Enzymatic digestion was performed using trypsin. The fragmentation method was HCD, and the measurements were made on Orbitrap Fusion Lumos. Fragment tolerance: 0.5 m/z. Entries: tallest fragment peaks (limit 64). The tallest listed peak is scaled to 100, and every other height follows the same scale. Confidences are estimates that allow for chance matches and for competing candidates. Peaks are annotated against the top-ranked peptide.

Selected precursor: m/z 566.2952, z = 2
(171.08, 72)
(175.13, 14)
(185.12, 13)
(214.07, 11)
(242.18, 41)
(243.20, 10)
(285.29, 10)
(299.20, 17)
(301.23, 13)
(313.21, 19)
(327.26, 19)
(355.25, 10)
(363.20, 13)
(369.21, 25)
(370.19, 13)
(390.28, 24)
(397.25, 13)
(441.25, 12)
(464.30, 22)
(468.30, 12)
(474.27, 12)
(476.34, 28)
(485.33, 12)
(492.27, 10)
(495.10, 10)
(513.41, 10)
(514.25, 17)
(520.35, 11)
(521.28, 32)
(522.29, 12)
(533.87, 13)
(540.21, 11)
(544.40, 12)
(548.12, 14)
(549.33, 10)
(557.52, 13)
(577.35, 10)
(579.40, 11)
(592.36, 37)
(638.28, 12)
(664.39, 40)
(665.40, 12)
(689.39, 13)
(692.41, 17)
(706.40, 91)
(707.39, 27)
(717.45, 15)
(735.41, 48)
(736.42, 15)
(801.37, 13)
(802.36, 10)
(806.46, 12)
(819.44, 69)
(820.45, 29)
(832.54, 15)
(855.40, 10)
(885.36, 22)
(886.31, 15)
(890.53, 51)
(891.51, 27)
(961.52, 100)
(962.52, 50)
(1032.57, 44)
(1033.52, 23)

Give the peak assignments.
171.08 [b2] | 242.18 [b3] | 285.29 [a4] | 313.21 [b4] | 390.28 [y3] | 521.28 [y4] | 522.29 [y4 iso1] | 557.52 [prec-H2O^2] | 592.36 [y5] | 706.40 [y6] | 707.39 [y6 iso1] | 819.44 [y7] | 820.45 [y7 iso1] | 890.53 [y8] | 891.51 [y8 iso1] | 961.52 [y9] | 962.52 [y9 iso1] | 1032.57 [y10] | 1033.52 [y10 iso1]

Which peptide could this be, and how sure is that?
{"VAAALNAMNEK": "99%"}